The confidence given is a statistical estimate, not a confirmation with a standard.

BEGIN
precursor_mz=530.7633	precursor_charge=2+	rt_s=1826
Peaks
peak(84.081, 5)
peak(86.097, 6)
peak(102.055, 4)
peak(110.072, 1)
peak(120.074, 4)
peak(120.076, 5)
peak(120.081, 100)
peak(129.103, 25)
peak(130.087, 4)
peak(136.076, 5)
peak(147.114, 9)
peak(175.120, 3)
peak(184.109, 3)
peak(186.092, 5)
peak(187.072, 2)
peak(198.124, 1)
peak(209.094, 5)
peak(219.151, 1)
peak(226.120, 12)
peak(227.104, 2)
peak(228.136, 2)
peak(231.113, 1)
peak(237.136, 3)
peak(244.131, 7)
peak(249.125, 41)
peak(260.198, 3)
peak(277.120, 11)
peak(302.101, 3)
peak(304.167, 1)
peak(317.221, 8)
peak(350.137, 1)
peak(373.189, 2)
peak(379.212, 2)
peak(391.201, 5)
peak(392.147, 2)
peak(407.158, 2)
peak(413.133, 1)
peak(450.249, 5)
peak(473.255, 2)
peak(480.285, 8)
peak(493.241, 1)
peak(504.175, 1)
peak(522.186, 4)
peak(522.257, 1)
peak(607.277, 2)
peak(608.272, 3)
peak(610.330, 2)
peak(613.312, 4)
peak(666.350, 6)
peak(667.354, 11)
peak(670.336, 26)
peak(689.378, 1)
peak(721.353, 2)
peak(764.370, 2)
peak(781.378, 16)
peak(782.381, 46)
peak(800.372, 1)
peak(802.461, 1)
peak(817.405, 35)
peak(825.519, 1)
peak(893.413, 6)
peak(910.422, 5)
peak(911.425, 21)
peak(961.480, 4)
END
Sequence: DKFGYAGFR 0.99
Chemical formula: C50H69N13O13 | Calculated monoisotopic mass: 1059.5138 Da | Error: -1.6 ppm | Neutral mass: 1059.512 Da
Ion assignments:
Imm-K-NH3: 84.081
Imm-F: 120.081
Imm-Y: 136.076
y1: 175.120
b2-H2O: 226.120
b2-NH3: 227.104
b2: 244.131
b3-H2O: 373.189
y3: 379.212
b3: 391.201
y4: 450.249
y8++: 473.255
p-NH3++: 522.257
y5: 613.312
y6: 670.336
y7-NH3: 800.372
y7: 817.405
Apparently also in the isolation window: FEDGEYGIK, charge 2, m/z 529.24; its peaks: y1 147.114, y2 260.198, b2 277.120, y3 317.221, b3 392.147, y4 480.285, y6 666.350, y7 781.378, y8 910.422

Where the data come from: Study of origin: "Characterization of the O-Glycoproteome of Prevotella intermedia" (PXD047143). This one is from Prevotella intermedia ATCC 25611 = DSM 20706. The sample: strain: ATCC 25611. The proteins were cleaved with trypsin. The data come from Orbitrap Fusion Lumos.